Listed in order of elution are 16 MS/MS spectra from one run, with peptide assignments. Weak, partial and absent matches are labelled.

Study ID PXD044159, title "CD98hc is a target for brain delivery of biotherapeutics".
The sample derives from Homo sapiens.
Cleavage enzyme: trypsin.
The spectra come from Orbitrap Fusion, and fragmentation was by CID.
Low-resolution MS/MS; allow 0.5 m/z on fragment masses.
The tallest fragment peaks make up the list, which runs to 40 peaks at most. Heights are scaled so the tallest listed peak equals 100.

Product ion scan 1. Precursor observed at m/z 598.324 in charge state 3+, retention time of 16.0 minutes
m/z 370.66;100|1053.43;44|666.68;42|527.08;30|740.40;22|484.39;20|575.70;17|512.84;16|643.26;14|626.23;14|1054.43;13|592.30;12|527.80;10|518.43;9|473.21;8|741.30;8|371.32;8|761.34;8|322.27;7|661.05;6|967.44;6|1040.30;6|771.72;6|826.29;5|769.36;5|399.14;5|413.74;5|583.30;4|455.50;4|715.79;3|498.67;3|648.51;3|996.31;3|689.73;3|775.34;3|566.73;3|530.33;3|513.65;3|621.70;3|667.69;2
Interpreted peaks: y2 at 473.21 | y3 at 530.33 | y4 at 643.26 | y4++ at 322.27 | y5 at 740.40 | y5++ at 370.66 | y6++ at 399.14 | y8 at 967.44 | y8++ at 484.39 | y9++ at 512.84 | b6 at 769.36 | b7 at 826.29 | b7++ at 413.74 | b9 at 996.31 | b9++ at 498.67 | b10 at 1053.43 | b10++ at 527.08 | b11++ at 575.70 | y4-NH3 at 626.23 | b10-H2O++ at 518.43 | b11-H2O++ at 566.73 | precursor-H2O+++ at 592.30 | b10 isotope at 1054.43
Putative peptide: [TMT6plex]-GPSGP[Oxidation]QGP[Oxidation]GGPP[Oxidation]GPK[TMT6plex] (speculative) / [TMT6plex]-GP[Oxidation]SGPQGP[Oxidation]GGPP[Oxidation]GPK[TMT6plex] (speculative)

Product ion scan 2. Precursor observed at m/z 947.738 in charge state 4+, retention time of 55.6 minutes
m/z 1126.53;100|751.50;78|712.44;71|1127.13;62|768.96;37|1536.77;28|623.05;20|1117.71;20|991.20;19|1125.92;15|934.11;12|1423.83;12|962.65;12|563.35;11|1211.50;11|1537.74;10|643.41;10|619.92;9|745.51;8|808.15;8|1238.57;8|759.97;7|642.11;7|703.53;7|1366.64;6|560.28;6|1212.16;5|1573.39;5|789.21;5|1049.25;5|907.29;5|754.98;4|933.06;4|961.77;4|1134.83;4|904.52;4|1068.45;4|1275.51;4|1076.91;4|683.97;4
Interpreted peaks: y4 at 643.41 | y14++ at 934.11 | y15++ at 962.65 | y16++ at 991.20 | y19++ at 1126.53 | y19+++ at 751.50 | y20+++ at 789.21 | y21++ at 1211.50 | y21+++ at 808.15 | y29+++ at 1076.91 | b4 at 560.28 | b9 at 1068.45 | b10++ at 563.35 | b11 at 1238.57 | b11++ at 619.92 | b12 at 1366.64 | b13++ at 712.44 | b14 at 1536.77 | b14++ at 768.96 | b17++ at 904.52 | b18++ at 933.06 | b19++ at 961.77 | b29++ at 1573.39 | y19-H2O++ at 1117.71 | y19-H2O+++ at 745.51 | b26++ or b13 at 1423.83 | b14 isotope at 1537.74
Putative peptide: [TMT6plex]-GDTGPP[Oxidation]GP[Oxidation]QGLQGLP[Oxidation]GTGGPP[Oxidation]GENGK[TMT6plex]P[Oxidation]GEP[Oxidation]GPK[TMT6plex] (speculative) / [TMT6plex]-GDTGP[Oxidation]P[Oxidation]GPQGLQGLP[Oxidation]GTGGPP[Oxidation]GENGK[TMT6plex]P[Oxidation]GEP[Oxidation]GPK[TMT6plex] (speculative)

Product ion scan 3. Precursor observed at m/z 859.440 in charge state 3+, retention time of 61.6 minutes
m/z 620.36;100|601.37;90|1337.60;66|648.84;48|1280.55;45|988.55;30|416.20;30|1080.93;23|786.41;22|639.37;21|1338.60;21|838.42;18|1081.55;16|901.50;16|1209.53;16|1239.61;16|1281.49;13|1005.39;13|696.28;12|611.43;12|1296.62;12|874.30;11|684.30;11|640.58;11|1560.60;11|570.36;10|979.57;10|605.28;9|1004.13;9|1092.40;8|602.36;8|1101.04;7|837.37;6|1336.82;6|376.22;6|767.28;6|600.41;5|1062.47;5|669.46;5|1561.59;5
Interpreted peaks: y1 at 376.22 | y4 at 601.37 | y6 at 786.41 | y7 at 901.50 | y11 at 1239.61 | y11++ at 620.36 | y12 at 1296.62 | y12++ at 648.84 | y13++ at 684.30 | y20++ at 1004.13 | y22++ at 1080.93 | b2 at 416.20 | b4 at 570.36 | b7 at 837.37 | b9 at 1005.39 | b10 at 1062.47 | b11 at 1209.53 | b11++ at 605.28 | b12 at 1280.55 | b13 at 1337.60 | b13++ at 669.46 | b17++ at 838.42 | b20++ at 988.55 | b23++ at 1101.04 | b20-H2O++ at 979.57 | a5 at 639.37 | y4 isotope at 602.36 | b12 isotope at 1281.49 | b13 isotope at 1338.60
Putative peptide: [TMT6plex]-GEPGPP[Oxidation]GPAGFAGPP[Oxidation]GADGQPGAK[TMT6plex] (tentative)

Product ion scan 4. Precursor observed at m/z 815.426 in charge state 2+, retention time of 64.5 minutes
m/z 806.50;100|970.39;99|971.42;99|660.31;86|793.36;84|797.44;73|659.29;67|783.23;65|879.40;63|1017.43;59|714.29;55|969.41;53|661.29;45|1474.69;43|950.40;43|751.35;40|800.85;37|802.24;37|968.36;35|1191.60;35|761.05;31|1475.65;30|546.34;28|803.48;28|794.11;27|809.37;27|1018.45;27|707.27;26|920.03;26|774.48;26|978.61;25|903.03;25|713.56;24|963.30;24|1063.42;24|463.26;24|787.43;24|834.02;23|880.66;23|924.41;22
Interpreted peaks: y6 at 751.35 | y7 at 880.66 | b7 at 879.40 | b8 at 950.40 | b9 at 1063.42 | b10 at 1191.60 | precursor-H2O++ at 806.50
Putative peptide: [TMT6plex]-GGTFTGEALQYTR (fair)

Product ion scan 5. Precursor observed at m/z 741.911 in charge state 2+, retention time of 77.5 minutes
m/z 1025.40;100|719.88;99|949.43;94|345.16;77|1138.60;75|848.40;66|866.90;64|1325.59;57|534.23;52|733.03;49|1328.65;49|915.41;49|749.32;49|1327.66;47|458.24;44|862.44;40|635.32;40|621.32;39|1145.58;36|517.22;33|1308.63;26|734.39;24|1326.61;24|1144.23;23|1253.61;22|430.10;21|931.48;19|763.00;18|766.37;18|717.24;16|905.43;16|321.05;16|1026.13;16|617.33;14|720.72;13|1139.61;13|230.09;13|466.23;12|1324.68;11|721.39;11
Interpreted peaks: y4 at 534.23 | y5 at 635.32 | y6 at 734.39 | y7 at 862.44 | y8 at 1025.40 | y9 at 1138.60 | b1 at 345.16 | b2 at 458.24 | b3 at 621.32 | b4 at 749.32 | b5 at 848.40 | b6 at 949.43 | b8 at 1145.58 | b9 at 1308.63 | y2-NH3 at 321.05 | y4-NH3 at 517.22 | y5-H2O at 617.33 | b6-H2O at 931.48 | a2 at 430.10 | a4 at 721.39 | precursor-H2O++ at 733.03 | y9 isotope at 1139.61
Putative peptide: [TMT6plex]-DIYQVTPVYR (firm)
Chemical formula: C66[13C]4H108N15[15N]O19
Organism: Homo sapiens

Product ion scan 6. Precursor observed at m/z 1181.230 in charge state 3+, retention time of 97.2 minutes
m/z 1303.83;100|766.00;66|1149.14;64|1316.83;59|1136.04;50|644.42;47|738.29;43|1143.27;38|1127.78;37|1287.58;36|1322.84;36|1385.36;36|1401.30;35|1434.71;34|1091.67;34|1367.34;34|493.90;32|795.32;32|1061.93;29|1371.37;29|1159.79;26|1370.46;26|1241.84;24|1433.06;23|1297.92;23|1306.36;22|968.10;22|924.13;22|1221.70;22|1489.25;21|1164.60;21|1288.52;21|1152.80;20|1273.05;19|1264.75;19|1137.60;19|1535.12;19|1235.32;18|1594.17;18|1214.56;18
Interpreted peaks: y12 at 1287.58 | b4++ at 493.90 | b9++ at 766.00 | b18++ at 1235.32 | b20++ at 1306.36 | b21++ at 1370.46 | b22++ at 1434.71 | b24++ at 1535.12 | b7++ or y12++ at 644.42 | b16++ or y21++ at 1127.78 | y12 isotope at 1288.52
Putative peptide: [TMT6plex]-RK[TMT6plex]QDDADQDMMMAGMASQAAQEAEINAR with an M+1 precursor (fair)

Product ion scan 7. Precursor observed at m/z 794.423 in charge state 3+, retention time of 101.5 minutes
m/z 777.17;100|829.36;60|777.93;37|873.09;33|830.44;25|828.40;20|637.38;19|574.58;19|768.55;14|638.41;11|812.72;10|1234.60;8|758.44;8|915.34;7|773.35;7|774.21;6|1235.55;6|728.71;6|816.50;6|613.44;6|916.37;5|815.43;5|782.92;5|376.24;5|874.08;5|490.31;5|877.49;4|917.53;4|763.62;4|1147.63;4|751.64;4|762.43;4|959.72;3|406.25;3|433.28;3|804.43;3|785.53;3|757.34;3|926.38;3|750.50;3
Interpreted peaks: y1 at 376.24 | y2 at 490.31 | y3 at 637.38 | y4 at 750.50 | y8 at 1147.63 | y8++ at 574.58 | y12++ at 777.17 | y13++ at 812.72 | b5 at 758.44 | b6 at 829.36 | b7 at 926.38 | b10 at 1234.60 | b14++ at 816.50 | b15++ at 873.09 | y3 isotope at 638.41 | b6 isotope at 830.44 | b10 isotope at 1235.55
Putative peptide: [TMT6plex]-Q[Deamidated]GQDVAPPPNPGDQIFNK[TMT6plex] (tentative) / [TMT6plex]-QGQ[Deamidated]DVAPPPNPGDQIFNK[TMT6plex] (speculative) / [TMT6plex]-QGQDVAPPPN[Deamidated]PGDQIFNK[TMT6plex] (speculative)
Organism: Homo sapiens

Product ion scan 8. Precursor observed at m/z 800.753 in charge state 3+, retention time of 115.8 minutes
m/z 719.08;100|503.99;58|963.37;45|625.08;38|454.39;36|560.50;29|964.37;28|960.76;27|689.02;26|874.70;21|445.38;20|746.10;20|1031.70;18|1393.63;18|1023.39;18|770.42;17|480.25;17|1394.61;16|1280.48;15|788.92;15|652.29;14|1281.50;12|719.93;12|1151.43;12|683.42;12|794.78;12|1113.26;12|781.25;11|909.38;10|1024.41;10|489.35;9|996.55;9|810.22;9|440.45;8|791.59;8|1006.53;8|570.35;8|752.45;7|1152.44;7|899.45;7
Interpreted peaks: y4 at 480.25 | y6 at 652.29 | y7 at 781.25 | y8 at 909.38 | y9 at 1023.39 | y10 at 1151.43 | y11 at 1280.48 | y12 at 1393.63 | b4 at 570.35 | b5 at 683.42 | b6 at 770.42 | b7++ at 454.39 | b8 at 1006.53 | b8++ at 503.99 | b9++ at 560.50 | b10++ at 625.08 | b11++ at 689.02 | b12++ at 746.10 | b13++ at 810.22 | b14++ at 874.70 | b16++ at 960.76 | b18++ at 1031.70 | b19++ at 1113.26 | b6-H2O at 752.45 | y9 isotope at 1024.41 | y10 isotope at 1152.44 | y11 isotope at 1281.50 | y12 isotope at 1394.61
Putative peptide: [TMT6plex]-AVGLISHVLEQNQEGDAAYR with an M+1 precursor (fair) / [TMT6plex]-AVGLISHVLEQN[Deamidated]QEGDAAYR (speculative) / [TMT6plex]-AVGLISHVLEQ[Deamidated]NQEGDAAYR (speculative)
Organism: Homo sapiens

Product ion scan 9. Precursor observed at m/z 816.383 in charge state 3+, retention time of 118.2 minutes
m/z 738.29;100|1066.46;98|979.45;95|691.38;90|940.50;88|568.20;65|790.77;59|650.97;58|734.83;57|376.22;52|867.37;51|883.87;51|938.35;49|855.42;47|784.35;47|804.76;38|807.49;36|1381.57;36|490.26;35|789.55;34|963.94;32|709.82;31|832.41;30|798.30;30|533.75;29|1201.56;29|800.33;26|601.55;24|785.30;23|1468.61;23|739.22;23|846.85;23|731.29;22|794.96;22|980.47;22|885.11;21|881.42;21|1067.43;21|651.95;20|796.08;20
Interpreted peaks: y4 at 568.20 | y6 at 738.29 | y7 at 867.37 | y8 at 938.35 | y12 at 1381.57 | y12++ at 691.38 | y13 at 1468.61 | y13++ at 734.83 | b6 at 832.41 | b7 at 979.45 | b8 at 1066.46 | b8++ at 533.75 | b13++ at 790.77 | b14++ at 855.42 | b15++ at 883.87 | b16++ at 940.50 | b14-H2O++ or b14-NH3++ at 846.85 | y6 isotope at 739.22 | b7 isotope at 980.47 | b8 isotope at 1067.43
Putative peptide: [TMT6plex]-ISSSNNFSPSC[Carbamidomethyl]VAEGLDDYR (good)
Chemical formula: C100[13C]4H160N27[15N]O38S
Organism: Homo sapiens

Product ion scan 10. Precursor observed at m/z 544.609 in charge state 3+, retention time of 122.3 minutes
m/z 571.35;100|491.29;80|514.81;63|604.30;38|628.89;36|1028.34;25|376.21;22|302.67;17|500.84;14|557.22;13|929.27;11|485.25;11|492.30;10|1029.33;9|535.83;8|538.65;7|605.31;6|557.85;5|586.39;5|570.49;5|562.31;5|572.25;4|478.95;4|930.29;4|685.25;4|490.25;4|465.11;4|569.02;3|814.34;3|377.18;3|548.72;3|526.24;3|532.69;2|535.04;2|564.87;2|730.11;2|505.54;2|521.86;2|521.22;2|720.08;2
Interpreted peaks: y1 at 376.21 | y2 at 491.29 | y3 at 604.30 | y3++ at 302.67 | y10+++ at 500.84 | b5 at 685.25 | b6 at 814.34 | b7 at 929.27 | b8 at 1028.34 | b8++ at 514.81 | b9++ at 571.35 | b10++ at 628.89 | y3-H2O at 586.39 | b9-H2O++ at 562.31 | y1 isotope at 377.18 | y2 isotope at 492.30 | y3 isotope at 605.31 | b7 isotope at 930.29 | b8 isotope at 1029.33
Putative peptide: MHMWVEDVLDK[TMT6plex] (firm)
Chemical formula: C70[13C]4H115N16[15N]O20S2
Organism: Homo sapiens

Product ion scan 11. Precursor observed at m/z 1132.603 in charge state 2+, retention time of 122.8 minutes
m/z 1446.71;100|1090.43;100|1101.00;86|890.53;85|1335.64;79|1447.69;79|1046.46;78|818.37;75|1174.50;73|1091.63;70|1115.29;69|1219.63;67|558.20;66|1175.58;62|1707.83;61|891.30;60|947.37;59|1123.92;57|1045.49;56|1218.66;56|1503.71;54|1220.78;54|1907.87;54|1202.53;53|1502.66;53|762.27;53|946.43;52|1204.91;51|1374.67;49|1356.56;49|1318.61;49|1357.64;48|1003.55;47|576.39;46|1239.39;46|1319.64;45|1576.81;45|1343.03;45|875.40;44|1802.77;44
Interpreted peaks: y3 at 576.39 | y5 at 762.27 | y6 at 890.53 | y7 at 1003.55 | y8 at 1090.43 | y9 at 1219.63 | y10 at 1318.61 | y12 at 1446.71 | b3 at 558.20 | b5 at 818.37 | b6 at 875.40 | b7 at 946.43 | b8 at 1045.49 | b9 at 1174.50 | b11 at 1374.67 | b12 at 1502.66 | b11-H2O at 1356.56 | precursor-H2O++ at 1123.92 | b9 isotope at 1175.58 | y9 isotope at 1220.78 | y10 isotope at 1319.64 | b11-H2O isotope at 1357.64 | y12 isotope at 1447.69 | b12 isotope at 1503.71
Putative peptide: [TMT6plex]-QAEMEGAVQ[Deamidated]SIQGELSK[TMT6plex] (good)
Chemical formula: C90[13C]8H164N22[15N]2O34S
Organism: Homo sapiens

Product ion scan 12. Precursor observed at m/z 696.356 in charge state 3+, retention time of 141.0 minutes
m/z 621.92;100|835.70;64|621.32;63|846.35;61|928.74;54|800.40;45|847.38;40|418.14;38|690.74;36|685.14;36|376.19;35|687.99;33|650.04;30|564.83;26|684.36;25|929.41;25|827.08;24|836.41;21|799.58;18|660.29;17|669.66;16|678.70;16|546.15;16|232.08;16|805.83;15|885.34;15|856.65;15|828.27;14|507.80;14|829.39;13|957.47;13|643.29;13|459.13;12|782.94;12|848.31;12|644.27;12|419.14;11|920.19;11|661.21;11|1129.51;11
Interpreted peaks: y2 at 232.08 | y3 at 418.14 | y5 at 546.15 | y6 at 660.29 | y8 at 846.35 | y15++ at 836.41 | b3 at 643.29 | b5 at 885.34 | b6++ at 507.80 | b7++ at 564.83 | b8++ at 621.32 | b9++ at 650.04 | b12++ at 800.40 | b13++ at 835.70 | b14++ at 928.74 | b15++ at 957.47 | y3 isotope at 419.14 | y8 isotope at 847.38
Putative peptide: [TMT6plex]-WVQLEENLGENGAWGR (firm)
Chemical formula: C90[13C]4H140N25[15N]O28
Organism: Homo sapiens

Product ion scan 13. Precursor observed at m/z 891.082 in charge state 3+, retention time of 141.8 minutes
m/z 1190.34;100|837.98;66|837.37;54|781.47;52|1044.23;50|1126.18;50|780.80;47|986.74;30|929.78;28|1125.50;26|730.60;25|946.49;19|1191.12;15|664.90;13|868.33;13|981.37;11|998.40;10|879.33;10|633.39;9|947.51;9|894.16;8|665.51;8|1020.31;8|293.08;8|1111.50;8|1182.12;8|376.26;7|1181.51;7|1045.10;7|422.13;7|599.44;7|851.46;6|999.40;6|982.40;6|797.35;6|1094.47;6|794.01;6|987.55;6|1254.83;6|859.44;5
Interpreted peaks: y1 at 376.26 | y3 at 633.39 | y6 at 946.49 | y8++ at 599.44 | y9++ at 664.90 | y10++ at 730.60 | y11++ at 780.80 | y12++ at 837.37 | y13++ at 894.16 | y14++ at 929.78 | y15++ at 986.74 | y16++ at 1044.23 | y17++ at 1125.50 | y18++ at 1190.34 | y18+++ at 794.01 | y19++ at 1254.83 | b2 at 293.08 | b3 at 422.13 | b8 at 998.40 | b9 at 1111.50 | b17++ at 1020.31 | b6-NH3 at 797.35 | b7-NH3 at 868.33 | b8-NH3 at 981.37 | b9-NH3 at 1094.47 | y6 isotope at 947.51 | b8-NH3 isotope at 982.40 | b8 isotope at 999.40
Putative peptide: YEEYDNAIITMMNHPTDAWK[TMT6plex] (firm)
Chemical formula: C116[13C]4H176N27[15N]O37S2
Organism: Homo sapiens

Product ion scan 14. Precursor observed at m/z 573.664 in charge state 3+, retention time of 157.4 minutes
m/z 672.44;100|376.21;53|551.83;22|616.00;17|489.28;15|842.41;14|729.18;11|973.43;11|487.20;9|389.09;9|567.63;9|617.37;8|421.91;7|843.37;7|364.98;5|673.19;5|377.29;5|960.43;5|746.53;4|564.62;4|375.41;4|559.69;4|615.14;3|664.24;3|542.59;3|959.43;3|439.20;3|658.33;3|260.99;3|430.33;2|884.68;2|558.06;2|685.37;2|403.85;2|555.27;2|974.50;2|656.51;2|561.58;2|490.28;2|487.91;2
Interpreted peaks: y1 at 376.21 | y2 at 489.28 | y3 at 617.37 | y4 at 746.53 | y6++ at 487.91 | b6 at 973.43 | b6++ at 487.20 | b7++ at 551.83 | b8++ at 616.00 | b9++ at 672.44 | precursor-H2O+++ at 567.63 | y1 isotope at 377.29 | y2 isotope at 490.28
Putative peptide: [TMT6plex]-C[Carbamidomethyl]LLELDQ[Deamidated]QIK[TMT6plex] (fair) / [TMT6plex]-C[Carbamidomethyl]LLELDQQ[Deamidated]IK[TMT6plex] (speculative)
Organism: Homo sapiens

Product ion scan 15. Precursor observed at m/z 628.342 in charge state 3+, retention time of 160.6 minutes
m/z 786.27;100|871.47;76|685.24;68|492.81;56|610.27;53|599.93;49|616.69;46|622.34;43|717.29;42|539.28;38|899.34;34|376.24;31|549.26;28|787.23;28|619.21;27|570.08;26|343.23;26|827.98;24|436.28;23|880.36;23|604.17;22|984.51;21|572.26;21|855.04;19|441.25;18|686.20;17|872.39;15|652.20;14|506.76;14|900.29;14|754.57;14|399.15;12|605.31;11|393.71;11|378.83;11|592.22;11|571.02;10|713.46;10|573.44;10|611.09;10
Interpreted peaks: y4 at 570.08 | y5 at 685.24 | y6 at 786.27 | y6++ at 393.71 | y7 at 899.34 | y8++ at 506.76 | b4 at 572.26 | b6++ at 378.83 | b7 at 871.47 | b7++ at 436.28 | b8 at 984.51 | b8++ at 492.81 | b9++ at 549.26 | b14++ at 855.04 | y5++ or b5++ at 343.23 | y3 or y7-H2O++ at 441.25 | b10++ or y10++ at 599.93 | precursor-H2O+++ at 622.34 | y4 isotope at 571.02 | b4 isotope at 573.44 | y5 isotope at 686.20 | y6 isotope at 787.23 | b7 isotope at 872.39 | y7 isotope at 900.29
Putative peptide: [TMT6plex]-ALSAIADLLTN[Deamidated]EHER (good)
Chemical formula: C78[13C]4H136N21[15N]O28
Organism: Homo sapiens

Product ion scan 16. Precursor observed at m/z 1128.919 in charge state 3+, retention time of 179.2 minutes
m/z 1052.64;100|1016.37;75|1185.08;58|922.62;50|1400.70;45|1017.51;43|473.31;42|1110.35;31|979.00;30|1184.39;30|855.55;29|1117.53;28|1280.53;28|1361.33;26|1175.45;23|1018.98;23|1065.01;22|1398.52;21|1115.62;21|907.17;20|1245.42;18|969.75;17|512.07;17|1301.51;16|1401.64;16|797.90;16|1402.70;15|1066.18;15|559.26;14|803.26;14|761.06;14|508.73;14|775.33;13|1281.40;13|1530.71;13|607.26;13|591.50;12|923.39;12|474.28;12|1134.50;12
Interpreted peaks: y2 at 473.31 | y7 at 1016.37 | y7++ at 508.73 | y8 at 1117.53 | y8++ at 559.26 | y9 at 1280.53 | b8 at 1115.62 | b10 at 1301.51 | b11 at 1400.70 | b15++ at 922.62 | b16++ at 979.00 | b17++ at 1052.64 | b18++ at 1134.50 | b19++ at 1185.08 | b23++ at 1398.52 | b19-H2O++ at 1175.45 | y2 isotope at 474.28 | y7 isotope at 1017.51 | y9 isotope at 1281.40 | b11 isotope at 1401.64
Putative peptide: [TMT6plex]-VFQGVLELEGVEGQELFYTPEMADPK[TMT6plex] with an M+1 precursor (good)
Chemical formula: C149[13C]8H241N31[15N]2O47S
Organism: Homo sapiens